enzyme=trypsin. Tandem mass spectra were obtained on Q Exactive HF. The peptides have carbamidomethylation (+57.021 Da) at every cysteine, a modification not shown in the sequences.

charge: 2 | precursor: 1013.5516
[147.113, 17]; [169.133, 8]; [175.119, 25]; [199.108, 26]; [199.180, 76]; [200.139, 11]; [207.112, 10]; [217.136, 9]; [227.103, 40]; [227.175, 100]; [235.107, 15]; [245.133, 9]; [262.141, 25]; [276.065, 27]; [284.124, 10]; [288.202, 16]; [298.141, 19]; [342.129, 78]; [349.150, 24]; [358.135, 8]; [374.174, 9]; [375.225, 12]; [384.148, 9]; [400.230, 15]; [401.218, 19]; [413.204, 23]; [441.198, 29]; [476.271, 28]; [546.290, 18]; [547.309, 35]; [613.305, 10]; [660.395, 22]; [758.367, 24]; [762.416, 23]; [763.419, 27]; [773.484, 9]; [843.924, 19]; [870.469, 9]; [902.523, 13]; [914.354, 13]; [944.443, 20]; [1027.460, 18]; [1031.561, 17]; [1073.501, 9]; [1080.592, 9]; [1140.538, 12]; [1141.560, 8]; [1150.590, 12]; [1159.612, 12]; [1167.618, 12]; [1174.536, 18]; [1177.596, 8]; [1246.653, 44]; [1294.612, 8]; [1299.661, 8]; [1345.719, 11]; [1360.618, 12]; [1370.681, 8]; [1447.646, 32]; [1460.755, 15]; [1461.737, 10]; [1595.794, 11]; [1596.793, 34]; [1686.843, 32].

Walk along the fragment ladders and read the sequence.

The precursor appears at m/z 1013.5516 with charge 2+; its neutral mass is 2025.089 Da.

y fragments, read from the C-terminus, starting with one water and one proton (19.018):
y1 147.113: +128.095 = K
y2 262.141: +115.028 = D
y3 375.225: +113.084 = L/I
y4 476.271: +101.046 = T
y5 547.309: +71.038 = A
y6 660.395: +113.086 = L/I
y7 773.484: +113.089 = L/I
y8 902.523: +129.039 = E
y9 1031.561: +129.038 = E
y10 1159.612: +128.051 = Q
y11 1246.653: +87.041 = S
y12 1345.719: +99.066 = V
y13 1460.755: +115.036 = D
y15 1686.843: +226.088 = a gap consistent with E + P
What is left from the last y ion to MH+: 339.25 = an open gap

Together the steps give {339.25}{226.088}DVSQEELLATLDK, with each open stretch written as its mass. L is written for L/I.

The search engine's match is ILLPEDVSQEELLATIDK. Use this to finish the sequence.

339.25 = ILL (calculated 339.252)
226.088 = PE (calculated 226.095)
Total: 2025.088 Da calculated, 2025.089 Da from the precursor.

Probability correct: 99%
Fragment annotation: b2 = 227.175, int. PED = 342.129, a2 = 199.180, y11 = 1246.653, y5 = 547.309, y15 = 1686.843, int. PEDV = 441.198, y4 = 476.271, y2 = 262.141, y6 = 660.395, y15²⁺ = 843.924, y1 = 147.113, y9 = 1031.561, y13 = 1460.755, y8 = 902.523, y3 = 375.225, y10 = 1159.612, y12 = 1345.719, y7 = 773.484